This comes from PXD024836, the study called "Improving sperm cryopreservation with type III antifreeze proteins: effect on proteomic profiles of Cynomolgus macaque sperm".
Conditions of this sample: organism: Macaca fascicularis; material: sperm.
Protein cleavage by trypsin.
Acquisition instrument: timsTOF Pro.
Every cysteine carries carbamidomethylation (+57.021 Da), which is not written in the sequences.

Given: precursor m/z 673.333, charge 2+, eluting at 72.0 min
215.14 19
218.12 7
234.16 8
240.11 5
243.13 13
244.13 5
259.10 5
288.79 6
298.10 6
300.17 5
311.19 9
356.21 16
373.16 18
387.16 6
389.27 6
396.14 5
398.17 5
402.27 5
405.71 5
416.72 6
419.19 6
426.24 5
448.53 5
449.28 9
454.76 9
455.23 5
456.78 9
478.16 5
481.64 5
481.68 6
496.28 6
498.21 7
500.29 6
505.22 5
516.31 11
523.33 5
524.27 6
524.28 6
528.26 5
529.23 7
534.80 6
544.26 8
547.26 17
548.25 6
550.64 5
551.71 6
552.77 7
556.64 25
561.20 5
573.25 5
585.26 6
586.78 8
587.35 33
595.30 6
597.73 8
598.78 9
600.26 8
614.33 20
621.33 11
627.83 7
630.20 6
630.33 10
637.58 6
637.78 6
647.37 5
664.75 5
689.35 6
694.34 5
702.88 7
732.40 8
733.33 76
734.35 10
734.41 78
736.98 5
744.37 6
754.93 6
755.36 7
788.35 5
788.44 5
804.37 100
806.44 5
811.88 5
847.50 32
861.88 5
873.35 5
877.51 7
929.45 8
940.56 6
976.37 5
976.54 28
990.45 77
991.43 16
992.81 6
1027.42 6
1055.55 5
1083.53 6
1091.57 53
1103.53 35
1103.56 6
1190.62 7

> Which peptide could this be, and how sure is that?
ELLWAWEGWR
Probability: 99%
Other candidates: nothing close

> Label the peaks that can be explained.
215.14 -> a2; 243.13 -> b2; 356.21 -> b3; 387.16 -> internal-AWE; 524.28 -> b4-18; 547.26 -> y4; 733.33 -> y5; 804.37 -> y6; 990.45 -> y7; 1103.53 -> y8

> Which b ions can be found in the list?
b2 and b3.

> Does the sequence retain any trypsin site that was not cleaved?
None.

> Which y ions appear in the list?
y4, y5, y6, y7 and y8.